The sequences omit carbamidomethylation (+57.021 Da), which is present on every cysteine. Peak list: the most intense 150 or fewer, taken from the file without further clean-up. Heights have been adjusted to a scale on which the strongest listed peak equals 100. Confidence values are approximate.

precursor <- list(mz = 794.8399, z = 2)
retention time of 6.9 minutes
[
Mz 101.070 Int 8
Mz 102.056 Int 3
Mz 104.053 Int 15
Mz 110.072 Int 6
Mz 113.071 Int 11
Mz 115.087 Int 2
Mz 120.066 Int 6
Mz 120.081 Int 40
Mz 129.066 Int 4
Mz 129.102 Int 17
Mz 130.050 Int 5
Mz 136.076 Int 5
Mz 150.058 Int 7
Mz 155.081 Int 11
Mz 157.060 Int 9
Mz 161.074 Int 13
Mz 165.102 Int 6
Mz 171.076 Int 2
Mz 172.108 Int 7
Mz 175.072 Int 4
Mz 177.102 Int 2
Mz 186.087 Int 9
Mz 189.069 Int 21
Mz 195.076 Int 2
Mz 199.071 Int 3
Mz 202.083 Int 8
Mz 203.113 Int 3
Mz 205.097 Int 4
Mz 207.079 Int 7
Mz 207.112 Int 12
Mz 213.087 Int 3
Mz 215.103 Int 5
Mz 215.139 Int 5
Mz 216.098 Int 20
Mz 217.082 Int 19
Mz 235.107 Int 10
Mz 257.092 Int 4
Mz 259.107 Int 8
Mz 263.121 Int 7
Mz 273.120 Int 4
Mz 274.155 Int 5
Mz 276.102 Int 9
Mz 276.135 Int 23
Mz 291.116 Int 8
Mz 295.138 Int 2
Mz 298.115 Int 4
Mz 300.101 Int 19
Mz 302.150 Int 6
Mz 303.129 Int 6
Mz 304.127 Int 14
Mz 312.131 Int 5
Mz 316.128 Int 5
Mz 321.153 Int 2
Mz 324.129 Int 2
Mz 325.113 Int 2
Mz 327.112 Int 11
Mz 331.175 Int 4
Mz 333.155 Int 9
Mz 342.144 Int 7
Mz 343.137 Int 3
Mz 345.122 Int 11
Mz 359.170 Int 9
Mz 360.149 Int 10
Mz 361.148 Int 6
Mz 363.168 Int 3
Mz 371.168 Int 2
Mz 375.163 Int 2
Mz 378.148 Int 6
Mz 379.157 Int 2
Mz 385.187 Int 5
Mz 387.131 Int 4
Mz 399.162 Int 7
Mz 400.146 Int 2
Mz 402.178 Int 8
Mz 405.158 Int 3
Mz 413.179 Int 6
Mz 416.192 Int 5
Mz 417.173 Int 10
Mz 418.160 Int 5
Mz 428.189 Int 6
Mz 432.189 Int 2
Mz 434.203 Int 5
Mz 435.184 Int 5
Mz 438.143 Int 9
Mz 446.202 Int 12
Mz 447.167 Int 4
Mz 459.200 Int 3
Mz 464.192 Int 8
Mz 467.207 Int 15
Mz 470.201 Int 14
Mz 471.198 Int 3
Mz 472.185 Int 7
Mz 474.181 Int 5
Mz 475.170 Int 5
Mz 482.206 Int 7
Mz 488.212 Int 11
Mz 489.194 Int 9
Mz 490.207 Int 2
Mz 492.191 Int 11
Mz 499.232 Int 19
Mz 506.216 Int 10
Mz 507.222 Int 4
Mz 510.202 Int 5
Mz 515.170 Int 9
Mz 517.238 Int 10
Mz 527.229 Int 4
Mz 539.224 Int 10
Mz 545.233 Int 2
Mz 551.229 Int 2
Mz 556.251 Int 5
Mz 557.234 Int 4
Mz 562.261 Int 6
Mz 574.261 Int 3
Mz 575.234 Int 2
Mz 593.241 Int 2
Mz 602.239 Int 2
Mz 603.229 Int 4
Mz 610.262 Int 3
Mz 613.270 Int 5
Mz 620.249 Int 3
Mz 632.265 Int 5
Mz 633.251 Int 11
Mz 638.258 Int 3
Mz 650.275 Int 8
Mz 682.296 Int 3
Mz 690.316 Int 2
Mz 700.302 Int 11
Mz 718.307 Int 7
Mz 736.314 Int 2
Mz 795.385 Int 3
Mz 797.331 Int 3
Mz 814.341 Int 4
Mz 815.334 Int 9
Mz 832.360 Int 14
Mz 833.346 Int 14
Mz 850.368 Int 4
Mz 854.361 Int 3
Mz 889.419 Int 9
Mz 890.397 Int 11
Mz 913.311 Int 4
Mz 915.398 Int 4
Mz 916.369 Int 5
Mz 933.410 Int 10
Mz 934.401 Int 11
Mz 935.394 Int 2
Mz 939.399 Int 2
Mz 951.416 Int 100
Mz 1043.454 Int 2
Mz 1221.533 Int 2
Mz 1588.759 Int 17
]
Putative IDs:
1. GMSSFQPGFGSAGGSNT	0.99
Modifications: none; Formula: C66H97N19O25S; Mass error: +1.8 ppm; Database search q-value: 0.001; Source protein: Keratin, type II cytoskeletal 8 (Krt8, P11679); Organism: Mus musculus; Measured neutral mass: 1587.665 Da; Order not fixed by the main ion series: G1-M2, S4-F5, G8-F9, G10-S11, G13-N16
Fragment annotation: y11 at 951.416, imm(F) at 120.081, b2 at 189.069, y2-H2O at 216.098, y2-NH3 at 217.082, imm(M) at 104.053, a2 at 161.074, internal PGFGS at 446.202, y8-NH3 at 633.251, b5-H2O at 492.191, b4-H2O at 345.122, y6-H2O at 488.212, y5-H2O at 417.173, internal PGFGSA at 517.238, y4-H2O at 360.149, y11-H2O at 933.410, y6 at 506.216, internal PGFG at 359.170, y6-NH3 at 489.194, b3 at 276.102, internal AGG at 186.087, y8 at 650.275, internal GGS at 202.083, imm(Q) at 101.070, a5 at 482.206, internal PGF at 302.150, y3-H2O at 303.129, y1 at 120.066, y5-NH3 at 418.160, b5 at 510.202, y8-H2O at 632.265, internal GGSN at 316.128, y5 at 435.184, y6 isotope at 507.222, internal GSAG at 273.120, y1-H2O at 102.056, b6 at 638.258, b6-H2O at 620.249, y10 at 854.361, a6 at 610.262, internal SFQ at 363.168, b9 at 939.399

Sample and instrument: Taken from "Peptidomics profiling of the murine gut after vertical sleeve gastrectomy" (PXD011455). organism=Mus musculus. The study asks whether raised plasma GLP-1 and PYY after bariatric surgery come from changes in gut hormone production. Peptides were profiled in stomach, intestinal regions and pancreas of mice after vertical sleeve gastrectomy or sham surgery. These peptides were analyzed without prior protease digestion. The experiment used Q Exactive as its mass spectrometer.